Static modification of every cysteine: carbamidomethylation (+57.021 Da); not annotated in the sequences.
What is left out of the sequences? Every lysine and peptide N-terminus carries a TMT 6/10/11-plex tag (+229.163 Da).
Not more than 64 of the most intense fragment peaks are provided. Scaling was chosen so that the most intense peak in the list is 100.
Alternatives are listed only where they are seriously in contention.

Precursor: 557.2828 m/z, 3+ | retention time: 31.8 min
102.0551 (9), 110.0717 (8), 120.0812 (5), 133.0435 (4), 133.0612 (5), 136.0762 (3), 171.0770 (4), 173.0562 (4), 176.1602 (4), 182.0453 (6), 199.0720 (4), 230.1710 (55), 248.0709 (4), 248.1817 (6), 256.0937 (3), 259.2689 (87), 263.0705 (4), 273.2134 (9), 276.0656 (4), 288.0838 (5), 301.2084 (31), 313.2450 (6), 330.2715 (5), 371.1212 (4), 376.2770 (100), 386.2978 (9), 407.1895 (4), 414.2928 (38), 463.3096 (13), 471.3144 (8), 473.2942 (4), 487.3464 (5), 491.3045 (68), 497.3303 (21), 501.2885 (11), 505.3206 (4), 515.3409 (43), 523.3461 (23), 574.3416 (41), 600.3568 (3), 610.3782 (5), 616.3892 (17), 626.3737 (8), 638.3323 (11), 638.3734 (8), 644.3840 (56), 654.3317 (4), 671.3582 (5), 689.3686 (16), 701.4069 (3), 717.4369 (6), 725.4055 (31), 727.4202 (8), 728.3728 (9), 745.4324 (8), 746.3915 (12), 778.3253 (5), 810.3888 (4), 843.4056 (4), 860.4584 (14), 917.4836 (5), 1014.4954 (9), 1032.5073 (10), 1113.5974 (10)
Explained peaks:
376.2770	y1
491.3045	y2
810.3888	y5
301.2084	b1
414.2928	b2
515.3409	b3
644.3840	b4
745.4324	b5
860.4584	b6
917.4836	b7
1032.5073	b8
473.2942	y2-18
574.3416	y3-64
689.3686	y4-64
746.3915	y5-64
497.3303	b3-18
626.3737	b4-18
727.4202	b5-18
1014.4954	b8-18
273.2134	a1
386.2978	a2
487.3464	a3
616.3892	a4
717.4369	a5
173.0562	DG internal
263.0705	DM[+15.9949] internal
288.0838	DGD internal
102.0551	imm(E)
230.1710	tag ion
Top hit: ALTETDGDM[+15.9949]DK
Match confidence: near certain, 99%
Other possibilities: n/a
PTMs: oxidation on M9; Chemical formula: C63[13C]8H118N14[15N]2O27S; Matched intensity: 66%; Bond coverage: 10 of 10; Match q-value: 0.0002; From protein: Elongation factor Ts (tsf, P80700); Location: 25-35; Protein's organism: Bacillus subtilis; Observed mass: 1668.827 Da

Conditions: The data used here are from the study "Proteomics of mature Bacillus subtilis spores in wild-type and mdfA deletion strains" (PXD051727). The sample material stems from Bacillus subtilis PY79. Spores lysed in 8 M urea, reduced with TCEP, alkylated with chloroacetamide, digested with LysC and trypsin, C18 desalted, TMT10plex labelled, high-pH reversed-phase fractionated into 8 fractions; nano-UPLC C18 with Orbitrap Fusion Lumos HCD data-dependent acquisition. Recorded for this sample: strain: PY79; material: mature spores; extract: high pH reversed-phase peptide fraction; fraction: 1. Protease used: trypsin.